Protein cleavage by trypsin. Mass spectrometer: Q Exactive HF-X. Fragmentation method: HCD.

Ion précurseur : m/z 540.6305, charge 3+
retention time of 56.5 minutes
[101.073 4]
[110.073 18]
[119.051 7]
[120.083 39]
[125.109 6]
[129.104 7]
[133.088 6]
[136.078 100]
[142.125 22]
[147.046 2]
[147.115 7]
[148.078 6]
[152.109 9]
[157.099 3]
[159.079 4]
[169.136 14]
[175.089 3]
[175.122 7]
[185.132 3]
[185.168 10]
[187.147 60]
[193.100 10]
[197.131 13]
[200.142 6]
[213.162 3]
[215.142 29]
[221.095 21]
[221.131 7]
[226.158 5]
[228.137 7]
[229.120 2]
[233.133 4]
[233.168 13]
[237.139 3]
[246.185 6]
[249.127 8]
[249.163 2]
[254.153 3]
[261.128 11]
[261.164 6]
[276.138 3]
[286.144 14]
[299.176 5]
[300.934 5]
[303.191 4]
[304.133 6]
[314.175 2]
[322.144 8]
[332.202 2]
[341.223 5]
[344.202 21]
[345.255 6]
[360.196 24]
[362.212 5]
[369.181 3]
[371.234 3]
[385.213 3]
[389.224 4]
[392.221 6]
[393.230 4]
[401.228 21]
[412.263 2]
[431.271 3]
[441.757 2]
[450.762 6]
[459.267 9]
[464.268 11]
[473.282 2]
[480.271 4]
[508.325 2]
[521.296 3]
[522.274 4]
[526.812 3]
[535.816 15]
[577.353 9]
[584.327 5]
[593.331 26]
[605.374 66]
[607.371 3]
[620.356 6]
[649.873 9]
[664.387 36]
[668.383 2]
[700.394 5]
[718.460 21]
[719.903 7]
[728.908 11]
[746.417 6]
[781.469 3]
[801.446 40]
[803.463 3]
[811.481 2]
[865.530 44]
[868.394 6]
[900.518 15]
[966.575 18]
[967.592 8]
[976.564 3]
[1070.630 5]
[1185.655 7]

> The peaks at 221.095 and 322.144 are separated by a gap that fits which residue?
The gap amounts to 101.049; the matching residue is threonine (T) at residue mass 101.048.

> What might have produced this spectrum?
{"YGTIDGLVHSIAFAR": "99%"}

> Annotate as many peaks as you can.
175.122 -> y1 | 393.230 -> y3 | 464.268 -> y4 | 577.353 -> y5 | 664.387 -> y6 | 801.446 -> y7 | 401.228 -> y7^2 | 900.518 -> y8 | 450.762 -> y8^2 | 1070.630 -> y10 | 535.816 -> y10^2 | 1185.655 -> y11 | 593.331 -> y11^2 | 649.873 -> y12^2 | 700.394 -> y13^2 | 728.908 -> y14^2 | 221.095 -> b2 | 322.144 -> b3 | 392.221 -> y7-H2O^2 | 441.757 -> y8-H2O^2 | 526.812 -> y10-H2O^2 | 584.327 -> y11-H2O^2 | 719.903 -> y14-H2O^2 | 304.133 -> b3-H2O | 193.100 -> a2 | 159.079 -> internal GT | 185.132 -> internal IA | 185.168 -> internal LV-CO | 213.162 -> internal LV | 229.120 -> internal ID | 237.139 -> internal VH | 286.144 -> internal IDG | 332.202 -> internal IAF | 385.213 -> internal DGLV | 110.073 -> H immonium | 120.083 -> F immonium | 136.078 -> Y immonium
Probable second peptide in the scan: LTFLPYVVK (2+), giving 147.115 -> y1 | 215.142 -> b2 | 246.185 -> y2 | 345.255 -> y3 | 362.212 -> b3 | 605.374 -> y5 | 718.460 -> y6 | 865.530 -> y7 | 966.575 -> y8